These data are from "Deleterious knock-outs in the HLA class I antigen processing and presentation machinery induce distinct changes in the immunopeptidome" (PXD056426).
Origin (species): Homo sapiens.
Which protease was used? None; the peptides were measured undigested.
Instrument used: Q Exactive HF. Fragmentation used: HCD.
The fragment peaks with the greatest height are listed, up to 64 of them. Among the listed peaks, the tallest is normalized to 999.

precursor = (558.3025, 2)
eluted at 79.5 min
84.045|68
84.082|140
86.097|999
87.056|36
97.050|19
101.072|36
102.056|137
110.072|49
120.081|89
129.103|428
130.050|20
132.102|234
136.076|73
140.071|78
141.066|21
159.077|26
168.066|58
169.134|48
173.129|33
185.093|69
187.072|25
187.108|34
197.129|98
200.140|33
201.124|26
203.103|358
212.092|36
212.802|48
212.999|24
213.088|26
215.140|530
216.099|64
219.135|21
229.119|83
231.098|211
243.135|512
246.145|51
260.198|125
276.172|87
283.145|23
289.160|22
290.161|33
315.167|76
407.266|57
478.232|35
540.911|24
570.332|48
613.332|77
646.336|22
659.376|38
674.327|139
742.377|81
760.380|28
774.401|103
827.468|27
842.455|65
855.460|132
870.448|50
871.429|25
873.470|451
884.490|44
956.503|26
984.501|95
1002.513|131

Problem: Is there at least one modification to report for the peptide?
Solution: Modifications to report: none.

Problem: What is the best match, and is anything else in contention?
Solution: LEVDRLEEL
Match confidence: very strong

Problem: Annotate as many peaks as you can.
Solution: [(84.045, "E-H2O immonium"), (86.097, "L/I immonium"), (102.056, "E immonium"), (132.102, "y_1"), (201.124, "internal EV-CO"), (215.140, "a_2"), (229.119, "internal EV"), (243.135, "b_2"), (613.332, "b_5"), (659.376, "y_5"), (774.401, "y_6"), (827.468, "a_7"), (855.460, "b_7"), (873.470, "y_7"), (956.503, "a_8"), (984.501, "b_8"), (1002.513, "y_8")]

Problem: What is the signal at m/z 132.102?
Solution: The m/z 132.102 peak is y_1, meaning the last residue (L), charge 1+.

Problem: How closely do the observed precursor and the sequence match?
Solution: m/z calculated: 558.3008. Resulting error: +3.1 ppm.

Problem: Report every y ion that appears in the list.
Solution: y1, y5, y6, y7 and y8.